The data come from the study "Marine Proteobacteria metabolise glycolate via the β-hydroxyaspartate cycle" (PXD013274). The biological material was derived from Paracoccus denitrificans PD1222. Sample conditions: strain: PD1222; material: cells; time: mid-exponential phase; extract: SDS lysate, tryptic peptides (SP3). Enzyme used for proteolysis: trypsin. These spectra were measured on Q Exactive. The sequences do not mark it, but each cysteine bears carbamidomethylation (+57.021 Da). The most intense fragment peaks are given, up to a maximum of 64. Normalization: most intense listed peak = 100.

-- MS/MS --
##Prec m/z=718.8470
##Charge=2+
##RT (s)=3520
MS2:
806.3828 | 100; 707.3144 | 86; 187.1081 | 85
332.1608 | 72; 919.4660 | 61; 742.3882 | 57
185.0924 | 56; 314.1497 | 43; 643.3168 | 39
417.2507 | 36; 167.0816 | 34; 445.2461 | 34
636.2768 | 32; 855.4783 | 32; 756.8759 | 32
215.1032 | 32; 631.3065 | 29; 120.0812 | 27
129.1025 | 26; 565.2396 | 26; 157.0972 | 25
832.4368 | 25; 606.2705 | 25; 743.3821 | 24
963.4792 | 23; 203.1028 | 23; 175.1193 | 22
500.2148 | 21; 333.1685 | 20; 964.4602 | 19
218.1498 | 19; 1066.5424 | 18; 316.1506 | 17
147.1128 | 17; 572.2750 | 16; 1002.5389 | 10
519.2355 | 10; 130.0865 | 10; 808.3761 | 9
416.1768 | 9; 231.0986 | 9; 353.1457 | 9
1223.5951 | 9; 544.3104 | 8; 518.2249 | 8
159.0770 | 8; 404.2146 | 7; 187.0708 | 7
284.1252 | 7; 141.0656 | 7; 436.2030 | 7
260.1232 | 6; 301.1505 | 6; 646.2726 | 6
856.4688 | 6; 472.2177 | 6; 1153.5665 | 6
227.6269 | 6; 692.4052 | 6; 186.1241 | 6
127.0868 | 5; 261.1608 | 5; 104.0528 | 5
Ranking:
* ADPSFIVAAEM[Oxidation]NR (firm)
Modifications: oxidation on M11
Chemical formula: C61H97N17O21S
Theoretical neutral mass: 1435.6766 Da
Mass error: +2.0 ppm
Intensity explained: 52%
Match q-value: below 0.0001
Annotated peaks: [(175.1193, "y1"), (565.2396, "y4"), (636.2768, "y5"), (707.3144, "y6"), (806.3828, "y7"), (919.4660, "y8"), (1066.5424, "y9"), (1153.5665, "y10"), (187.0708, "b2"), (284.1252, "b3"), (518.2249, "b5"), (631.3065, "b6"), (572.2750, "y5-CH4SO"), (643.3168, "y6-CH4SO"), (742.3882, "y7-CH4SO"), (1002.5389, "y9-CH4SO"), (353.1457, "b4-H2O"), (500.2148, "b5-H2O"), (159.0770, "a2"), (314.1497, "int. PSF-H2O"), (332.1608, "int. PSF"), (445.2461, "int. PSFI"), (544.3104, "int. PSFIV"), (104.0528, "immonium M"), (120.0812, "immonium F")]